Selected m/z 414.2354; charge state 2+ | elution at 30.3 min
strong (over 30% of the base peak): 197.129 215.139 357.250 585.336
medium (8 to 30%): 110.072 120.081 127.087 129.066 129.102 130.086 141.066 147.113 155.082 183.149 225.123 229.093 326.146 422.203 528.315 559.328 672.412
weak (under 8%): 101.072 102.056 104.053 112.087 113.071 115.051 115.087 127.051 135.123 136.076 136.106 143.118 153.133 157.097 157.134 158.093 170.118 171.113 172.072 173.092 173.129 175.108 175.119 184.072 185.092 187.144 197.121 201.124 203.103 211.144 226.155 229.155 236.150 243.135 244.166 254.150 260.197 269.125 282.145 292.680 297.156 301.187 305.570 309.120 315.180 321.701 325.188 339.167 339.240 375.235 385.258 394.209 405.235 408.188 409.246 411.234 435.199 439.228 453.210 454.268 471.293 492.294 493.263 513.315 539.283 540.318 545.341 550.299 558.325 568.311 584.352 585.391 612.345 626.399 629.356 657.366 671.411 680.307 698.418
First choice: ELGGNPLK
Match probability: 99%
Modified residues: none
Calculated mass: 826.4549 Da
Matched intensity: 52%
Protein: Decorin (Dcn, P28654)
Location: 175-182
Observed mass: 826.456 Da
Specificity: one end was not made by the enzyme
Order not shown by the fragments: none
Fragment annotation:
147.113: y1
260.197: y2
357.250: y3
471.293: y4
236.150: y4^2+
528.315: y5
585.336: y6
698.418: y7
243.135: b2
129.102: y1-H2O
130.086: y1-NH3
339.240: y3-H2O
454.268: y4-NH3
568.311: y6-NH3
225.123: b2-H2O
282.145: b3-H2O
339.167: b4-H2O
453.210: b5-H2O
102.056: a1
215.139: a2
115.051: int GG
143.118: int LG-CO
171.113: int LG
172.072: int GN
183.149: int PL-CO
211.144: int PL
229.093: int GGN
269.125: int GNP
325.188: int NPL
326.146: int GGNP

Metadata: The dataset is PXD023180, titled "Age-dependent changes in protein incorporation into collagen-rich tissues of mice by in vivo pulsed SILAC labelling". The sample derives from Mus musculus. Proteins were subjected to digestion with trypsin. Fragmentation | HCD.